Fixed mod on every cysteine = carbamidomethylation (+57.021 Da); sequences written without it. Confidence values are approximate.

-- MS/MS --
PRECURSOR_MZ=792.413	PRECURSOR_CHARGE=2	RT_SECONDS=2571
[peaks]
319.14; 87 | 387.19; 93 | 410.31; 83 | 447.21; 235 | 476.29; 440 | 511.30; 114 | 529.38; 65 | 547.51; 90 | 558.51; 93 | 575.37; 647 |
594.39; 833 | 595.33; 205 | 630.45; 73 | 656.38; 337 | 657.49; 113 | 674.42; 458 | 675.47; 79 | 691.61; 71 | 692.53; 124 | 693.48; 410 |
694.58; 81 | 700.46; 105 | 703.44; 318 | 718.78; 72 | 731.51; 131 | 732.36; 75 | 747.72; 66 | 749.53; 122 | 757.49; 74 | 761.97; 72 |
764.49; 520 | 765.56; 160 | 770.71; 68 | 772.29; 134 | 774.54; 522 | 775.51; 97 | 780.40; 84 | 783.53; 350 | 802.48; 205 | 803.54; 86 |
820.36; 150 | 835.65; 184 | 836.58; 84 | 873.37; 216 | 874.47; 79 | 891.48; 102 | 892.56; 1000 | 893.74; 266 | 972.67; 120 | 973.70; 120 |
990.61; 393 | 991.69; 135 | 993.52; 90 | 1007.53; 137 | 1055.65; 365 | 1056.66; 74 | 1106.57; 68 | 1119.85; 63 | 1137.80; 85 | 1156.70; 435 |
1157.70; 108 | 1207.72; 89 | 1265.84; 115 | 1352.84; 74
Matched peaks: 319.14 y3 +SGR | 594.39 y5 +FQ | 693.48 y6 +V | 764.49 y7 +A | 835.65 y8 +A | 892.56 y9 +G | 1055.65 y10 +Y | 1156.70 y11 +T | 700.46 y14²⁺ +ATA | 529.38 b6 | 692.53 b7 +Y | 749.53 b8 +G | 820.36 b9 +A | 891.48 b10 +A | 990.61 b11 +V | 1137.80 b12 +F | 1265.84 b13 +Q | 1352.84 b14 +S | 691.61 y14-H2O²⁺ | 410.31 b5-H2O | 511.30 b6-H2O | 674.42 b7-H2O | 731.51 b8-H2O | 802.48 b9-H2O | 972.67 b11-H2O | 1119.85 b12-H2O | 447.21 y4 or y9²⁺ | 783.53 parent-H2O²⁺ | 595.33 y5+i | 694.58 y6+i | 732.36 b8-H2O+i | 765.56 y7+i | 803.54 b9-H2O+i | 836.58 y8+i | 893.74 y9+i | 991.69 b11+i | 1056.66 y10+i | 1157.70 y11+i
Proposed sequence: ALATATYGAAVFQSGR 0.99
Modifications: none; Calculated mass: 1582.8104 Da; Bonds covered: 11 of 15; From protein: Uncharacterized protein (ACA1_244890, L8GKR8); Species: Acanthamoeba castellanii; Termini: one end was not made by the enzyme; Residues whose order the peaks leave open: A1-L2, A3-A5, G15-R16

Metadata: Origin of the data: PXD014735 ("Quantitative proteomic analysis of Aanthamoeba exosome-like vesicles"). The sample material stems from Acanthamoeba castellanii. Recorded for this sample: strain: ATCC 30010; material: extracellular vesicles from culture supernatant; medium: PYG medium (proteose peptone yeast extract glucose); extract: exosome-like vesicle protein, trypsin digest, desalted. Protease: trypsin. Data were collected with CID fragmentation on LTQ Orbitrap. Fragments were measured at unit resolution, so match them within 0.5 m/z.